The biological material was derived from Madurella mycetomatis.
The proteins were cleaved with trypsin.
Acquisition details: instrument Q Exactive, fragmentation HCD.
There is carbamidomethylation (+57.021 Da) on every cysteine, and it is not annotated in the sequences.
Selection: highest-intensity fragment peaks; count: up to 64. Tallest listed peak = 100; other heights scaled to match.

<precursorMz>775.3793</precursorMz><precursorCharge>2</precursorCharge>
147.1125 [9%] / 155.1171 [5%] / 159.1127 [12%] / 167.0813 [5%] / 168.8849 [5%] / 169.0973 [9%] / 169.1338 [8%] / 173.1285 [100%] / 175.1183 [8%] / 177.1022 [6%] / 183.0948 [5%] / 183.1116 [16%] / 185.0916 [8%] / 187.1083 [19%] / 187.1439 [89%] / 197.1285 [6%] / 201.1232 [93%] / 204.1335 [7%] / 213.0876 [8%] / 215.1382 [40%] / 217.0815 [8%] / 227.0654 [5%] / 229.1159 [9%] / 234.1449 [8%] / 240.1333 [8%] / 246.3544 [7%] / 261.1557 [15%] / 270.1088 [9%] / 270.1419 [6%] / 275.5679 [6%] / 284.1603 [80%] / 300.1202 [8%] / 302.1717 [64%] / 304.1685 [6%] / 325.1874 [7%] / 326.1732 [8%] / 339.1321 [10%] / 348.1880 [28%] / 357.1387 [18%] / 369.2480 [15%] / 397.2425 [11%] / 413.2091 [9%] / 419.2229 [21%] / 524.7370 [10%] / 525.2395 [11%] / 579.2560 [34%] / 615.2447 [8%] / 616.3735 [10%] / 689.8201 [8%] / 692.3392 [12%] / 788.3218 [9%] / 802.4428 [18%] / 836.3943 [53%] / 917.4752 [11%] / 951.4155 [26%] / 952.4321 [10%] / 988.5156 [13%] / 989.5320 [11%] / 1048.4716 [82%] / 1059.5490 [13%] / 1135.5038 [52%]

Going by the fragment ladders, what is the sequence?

Converting the precursor at m/z 775.3793 (2+) to neutral mass gives 1548.744 Da.

y fragments, read from the C-terminus, starting with one water and one proton (19.018):
y1 147.1125: +128.0947 = K
y2 204.1335: +57.0210 = G
y3 261.1557: +57.0222 = G
y4 348.1880: +87.0323 = S
y5 419.2229: +71.0349 = A
y6 579.2560: +160.0331 = C(+57.02)
y7 692.3392: +113.0832 = L/I
y9 836.3943: +144.0551 = tentatively G + S, order unknown
y10 951.4155: +115.0212 = D
y11 1048.4716: +97.0561 = P
y12 1135.5038: +87.0322 = S
Delta (MH+ - last y): 414.25 = an open gap

b ions: N-terminus first, starting mass one proton (1.007):
b2 201.1232: +200.1159 = tentatively L/I + S, or T + V, order unknown
b3 302.1717: +101.0485 = T

The complement of y 1135.5038 lies 113.08 from b 302.1717: L/I

What the steps support is <200.1159>TLSPD<144.0551>LCASGGK; they leave the rest open. Mass does not tell L from I, so L stands for either.

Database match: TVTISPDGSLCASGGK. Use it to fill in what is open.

200.1159 = TV (calculated 200.116)
144.0551 = GS (calculated 144.053)
Whole peptide: calculated 1548.745 Da, measured 1548.744.

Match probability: 0.99
Interpreted peaks:
- 147.11: y1 +K
- 204.13: y2 +G
- 261.16: y3 +G
- 348.19: y4 +S
- 419.22: y5 +A
- 579.26: y6 +C
- 692.34: y7 +L
- 836.39: y9 +GS
- 951.42: y10 +D
- 1048.47: y11 +P
- 524.74: y11++
- 1135.50: y12 +S
- 201.12: b2 +TV
- 302.17: b3 +T
- 187.11: y2-NH3
- 183.11: b2-H2O
- 284.16: b3-H2O
- 397.24: b4-H2O
- 173.13: a2
- 167.08: SP-H2O internal
- 185.09: SP internal
- 187.14: TI-CO internal
- 197.13: TI-H2O internal
- 213.09: PD internal
- 215.14: TI internal
- 270.11: PDG internal
- 300.12: SPD internal
- 357.14: SPDG internal
- 525.24: y11++ 13C